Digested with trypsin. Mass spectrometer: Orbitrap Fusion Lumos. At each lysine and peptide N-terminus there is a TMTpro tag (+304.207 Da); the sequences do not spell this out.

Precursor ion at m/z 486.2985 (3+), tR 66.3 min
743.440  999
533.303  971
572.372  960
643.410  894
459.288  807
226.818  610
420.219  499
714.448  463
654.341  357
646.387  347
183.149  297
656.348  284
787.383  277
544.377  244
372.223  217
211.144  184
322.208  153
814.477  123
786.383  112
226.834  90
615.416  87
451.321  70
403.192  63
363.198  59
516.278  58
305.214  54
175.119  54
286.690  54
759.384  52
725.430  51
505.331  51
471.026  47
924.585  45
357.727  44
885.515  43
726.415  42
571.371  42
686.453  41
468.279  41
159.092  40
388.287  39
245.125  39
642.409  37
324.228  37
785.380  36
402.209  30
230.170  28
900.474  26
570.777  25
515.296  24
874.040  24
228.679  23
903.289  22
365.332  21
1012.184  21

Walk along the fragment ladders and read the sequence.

Since the precursor at m/z 486.2985 has charge 3+, its neutral mass is 1455.874 Da.

y series from the C-terminal end, starting value H2O + H+ (19.018):
y1 175.119: +156.101 = R
y3 363.198: +188.079 = a gap (could be G + M, or S + T, in either order)
y4 420.219: +57.021 = G
y5 533.303: +113.084 = L/I
y6 646.387: +113.084 = L/I
y7 743.440: +97.053 = P
y8 814.477: +71.037 = A
y9 885.515: +71.038 = A
Step from the last y ion to MH+: 571.37 = an unassigned stretch

From a start of one proton (1.007), the b ions read from the N-terminal end:
b2 459.288: +458.281 = a gap (could be G + P, after taking off the terminal +304.21, in either order)
b3 572.372: +113.084 = L/I
b4 643.410: +71.038 = A
b5 714.448: +71.038 = A
b7 924.585: +210.137 = a gap (could be L/I + P, in either order)

The steps fix <458.281>LAAPLLG<188.079>R, where a mass stands for residues that they leave open. L = Leu or Ile.

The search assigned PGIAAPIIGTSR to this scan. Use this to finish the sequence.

- [TMTpro]-PG: calculated 458.281, observed 458.281
- TS: calculated 188.080, observed 188.079
Its calculated mass is 1455.873 Da, and the precursor gives 1455.874.

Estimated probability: 99%
Ion assignments:
y(1)	175.119
int. PI-CO	183.149
int. PI	211.144
y(2)-NH3	245.125
tag ion	305.214
int. PII	324.228
y(3)	363.198
y(7)^2	372.223
y(4)-H2O	402.209
y(4)-NH3	403.192
y(4)	420.219
b(2)	459.288
y(5)-H2O	515.296
y(5)-NH3	516.278
y(5)	533.303
a(3)	544.377
b(3)	572.372
a(4)	615.416
b(4)	643.410
y(6)	646.387
a(5)	686.453
b(5)	714.448
y(7)-H2O	725.430
y(7)-NH3	726.415
y(7)	743.440
y(8)	814.477
y(9)	885.515
b(7)	924.585